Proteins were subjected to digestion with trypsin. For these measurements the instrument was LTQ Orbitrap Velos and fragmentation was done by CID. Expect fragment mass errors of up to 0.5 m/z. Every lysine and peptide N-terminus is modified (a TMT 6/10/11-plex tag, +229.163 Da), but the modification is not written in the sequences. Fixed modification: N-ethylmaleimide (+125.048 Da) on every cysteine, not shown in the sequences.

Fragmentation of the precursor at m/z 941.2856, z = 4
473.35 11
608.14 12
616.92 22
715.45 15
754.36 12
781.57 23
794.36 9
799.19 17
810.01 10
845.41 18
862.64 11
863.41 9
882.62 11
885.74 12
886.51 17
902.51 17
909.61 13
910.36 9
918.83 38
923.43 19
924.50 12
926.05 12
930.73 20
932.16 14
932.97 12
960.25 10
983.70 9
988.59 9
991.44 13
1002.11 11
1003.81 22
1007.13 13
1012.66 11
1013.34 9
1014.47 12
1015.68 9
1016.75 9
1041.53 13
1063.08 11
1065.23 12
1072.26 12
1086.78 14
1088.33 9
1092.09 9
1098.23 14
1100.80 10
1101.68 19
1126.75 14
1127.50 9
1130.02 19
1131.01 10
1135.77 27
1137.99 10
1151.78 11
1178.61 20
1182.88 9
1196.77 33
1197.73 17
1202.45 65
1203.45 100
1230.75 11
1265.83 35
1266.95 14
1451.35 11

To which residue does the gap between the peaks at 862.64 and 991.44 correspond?
The residue matching the gap of 128.80 is glutamate (E), residue mass 129.04.

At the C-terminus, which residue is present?
Lysine (K).

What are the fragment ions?
862.64 [y3] | 991.44 [y4] | 616.92 [y6²⁺] | 781.57 [y9²⁺] | 960.25 [y12²⁺] | 1088.33 [y14²⁺] | 1098.23 [y22³⁺] | 988.59 [b7] | 1230.75 [b9] | 1151.78 [b16²⁺] | 1265.83 [b18²⁺] | 1086.78 [y5-H2O or b22³⁺]

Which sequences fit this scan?
QLSSTIEELKQQNQDTLDQLEKEK
Match confidence: 0.99

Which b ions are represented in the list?
b7, b9, b16 and b18.

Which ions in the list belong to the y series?
y3, y4, y6, y9, y12, y14 and y22.

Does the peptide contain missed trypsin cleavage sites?
2 left uncut: after K10 and K22.

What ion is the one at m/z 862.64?
m/z 862.64 is y3: the last 3 residues (KEK), charge 1+.